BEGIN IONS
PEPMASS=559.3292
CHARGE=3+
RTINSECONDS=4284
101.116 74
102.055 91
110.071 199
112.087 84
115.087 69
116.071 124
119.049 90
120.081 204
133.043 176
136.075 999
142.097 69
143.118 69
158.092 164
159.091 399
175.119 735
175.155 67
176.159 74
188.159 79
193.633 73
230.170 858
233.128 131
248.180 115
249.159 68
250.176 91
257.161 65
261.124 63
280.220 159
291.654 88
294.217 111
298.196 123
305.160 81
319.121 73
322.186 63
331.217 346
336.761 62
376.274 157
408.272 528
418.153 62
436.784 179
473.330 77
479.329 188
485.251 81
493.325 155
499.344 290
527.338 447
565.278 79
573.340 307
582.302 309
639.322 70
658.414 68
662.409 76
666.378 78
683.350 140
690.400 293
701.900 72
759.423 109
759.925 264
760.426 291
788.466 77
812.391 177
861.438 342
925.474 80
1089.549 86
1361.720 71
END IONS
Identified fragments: 175.119 (y1 +R), 861.438 (y7), 1089.549 (y9 +LD), 294.217 (b1++ +(tmt)-K(tmt)), 408.272 (b3++ +LD), 436.784 (b4++ +G), 493.325 (b5++ +I), 573.340 (b6++ +C(cam)), 666.378 (b7++ +W), 701.900 (b8++ +A), 158.092 (y1-NH3), 257.161 (y2-NH3), 418.153 (internal C(cam)WA), 112.087 (imm. R-NH3), 133.043 (imm. C(cam)), 159.091 (imm. W), 230.170 (whole tag)
Sequence: (tmt)-K(tmt)LDGIC(cam)WAVR (confidence 99%)
Modifications: a TMT 6/10/11-plex tag on the N-terminus, a TMT 6/10/11-plex tag on K1 and carbamidomethylation on C6
Intensity explained: 38%
Bond coverage: 8 of 9
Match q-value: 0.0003
Neutral mass: 1674.966 Da
Order not fixed by the main ion series: L2-D3

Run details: The biological material was derived from Bos taurus. Proteins were digested with trypsin. Instrument = Q Exactive Plus.